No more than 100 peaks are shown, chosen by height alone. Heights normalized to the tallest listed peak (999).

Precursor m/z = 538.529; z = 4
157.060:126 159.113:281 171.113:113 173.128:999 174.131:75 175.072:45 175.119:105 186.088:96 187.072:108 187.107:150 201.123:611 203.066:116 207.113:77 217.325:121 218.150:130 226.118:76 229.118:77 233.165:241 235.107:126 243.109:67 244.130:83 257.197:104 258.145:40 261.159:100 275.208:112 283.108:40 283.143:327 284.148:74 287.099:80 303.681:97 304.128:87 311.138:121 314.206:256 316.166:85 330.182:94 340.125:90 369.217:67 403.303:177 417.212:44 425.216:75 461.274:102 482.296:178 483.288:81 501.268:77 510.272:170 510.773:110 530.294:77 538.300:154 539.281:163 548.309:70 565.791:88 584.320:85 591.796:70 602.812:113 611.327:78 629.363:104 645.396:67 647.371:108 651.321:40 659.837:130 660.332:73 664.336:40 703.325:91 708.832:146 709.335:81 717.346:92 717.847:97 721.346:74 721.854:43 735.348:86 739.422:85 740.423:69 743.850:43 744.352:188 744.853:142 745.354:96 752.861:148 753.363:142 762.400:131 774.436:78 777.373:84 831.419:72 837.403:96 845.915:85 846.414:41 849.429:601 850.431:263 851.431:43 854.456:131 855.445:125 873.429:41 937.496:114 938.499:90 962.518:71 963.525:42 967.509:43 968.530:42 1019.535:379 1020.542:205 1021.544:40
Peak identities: 159.113 internal-SV-CO; 171.113 internal-VA; 173.128 a2; 174.131 a2 13C; 175.072 internal-SD-CO; 186.088 internal-GQ; 187.072 internal-AD; 187.107 internal-SV; 201.123 b2; 203.066 internal-SD; 207.113 internal-FS-CO; 233.165 internal-IF-CO; 235.107 internal-FS; 243.109 internal-GQG; 244.130 internal-DK; 257.197 y2-H2O; 258.145 internal-SVA; 261.159 internal-IF; 275.208 y2; 287.099 internal-DNG; 314.206 b3; 403.303 y3; 425.216 y7++; 461.274 b4; 501.268 y9-H2O++; 510.272 y9++; 510.773 y9++ 13C; 530.294 b5-H2O; 548.309 b5; 565.791 y10-NH3++; 602.812 y11++; 629.363 b6-H2O; 647.371 b6; 651.321 y12-NH3++; 659.837 y12++; 708.832 y13-NH3++; 709.335 y13-NH3++ 13C; 717.346 y13++; 717.847 y13++ 13C; 743.850 y14-H2O++; 744.352 y14-NH3++; 744.853 y14-NH3++ 13C; 745.354 y14-NH3++ 13C2; 752.861 y14++; 753.363 y14++ 13C; 762.400 y6; 831.419 y7-H2O; 837.403 y16-NH3++; 845.915 y16++; 846.414 y16++ 13C; 849.429 y7; 850.431 y7 13C; 851.431 y7 13C2; 962.518 y8; 963.525 y8 13C; 1019.535 y9; 1020.542 y9 13C; 1021.544 y9 13C2
Suggested sequence: SLIFSVADNGQGISDEDKKK, almost certain, 99%
Mods: none
Formula: C92H151N25O34
Calculated monoisotopic mass: 2150.0855 Da
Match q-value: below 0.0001
Protein match: histidine kinase (IGS65_002630, A0AAX1K4U5)
Residues: 359-378
Order not shown by the fragments: S1-L2, G10-Q11, D15-D17

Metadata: The sample originates from Streptococcus mutans serotype C. Experimental condition: material: cytoplasmic membrane; medium: Terleckyj defined medium; genotype: wild type. Proteolysis: trypsin. The spectra were recorded on Q Exactive HF.